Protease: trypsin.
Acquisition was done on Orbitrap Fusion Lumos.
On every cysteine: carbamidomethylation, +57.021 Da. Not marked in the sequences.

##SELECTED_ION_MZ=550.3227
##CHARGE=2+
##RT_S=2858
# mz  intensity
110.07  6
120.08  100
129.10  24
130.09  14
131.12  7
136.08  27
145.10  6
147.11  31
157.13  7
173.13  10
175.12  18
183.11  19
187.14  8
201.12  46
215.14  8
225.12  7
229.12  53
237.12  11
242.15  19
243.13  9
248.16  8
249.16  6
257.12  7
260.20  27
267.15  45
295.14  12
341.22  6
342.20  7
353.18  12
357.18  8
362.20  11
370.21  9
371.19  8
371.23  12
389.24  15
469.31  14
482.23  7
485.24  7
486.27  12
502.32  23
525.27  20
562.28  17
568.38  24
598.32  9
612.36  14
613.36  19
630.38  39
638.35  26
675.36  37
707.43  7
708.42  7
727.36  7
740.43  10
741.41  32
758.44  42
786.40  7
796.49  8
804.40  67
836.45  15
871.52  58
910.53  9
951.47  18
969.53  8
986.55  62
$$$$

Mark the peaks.
y1 at 147.11, y2 at 260.20, y3 at 389.24, y4 at 502.32, y5 at 630.38, y6 at 758.44, y7 at 871.52, y8 at 986.55, b2 at 229.12, b3 at 342.20, b5 at 598.32, y1-H2O at 129.10, y1-NH3 at 130.09, y3-H2O at 371.23, y5-NH3 at 613.36, y6-H2O at 740.43, y6-NH3 at 741.41, y8-NH3 at 969.53, a2 at 201.12, LE-CO internal at 215.14, LE-H2O internal at 225.12, IQ internal at 242.15, LE internal at 243.13, QQ internal at 257.12, QLE-H2O internal at 353.18, DIQ internal at 357.18, IQQ internal at 370.21, QLE internal at 371.19, DIQQ internal at 485.24

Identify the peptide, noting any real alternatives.
LDIQQLELK, confident, 99%

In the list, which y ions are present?
y1, y2, y3, y4, y5, y6, y7 and y8.

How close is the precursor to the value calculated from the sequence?
Against the calculated m/z of 550.3215, the error is +2.2 ppm.

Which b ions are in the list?
b2, b3 and b5.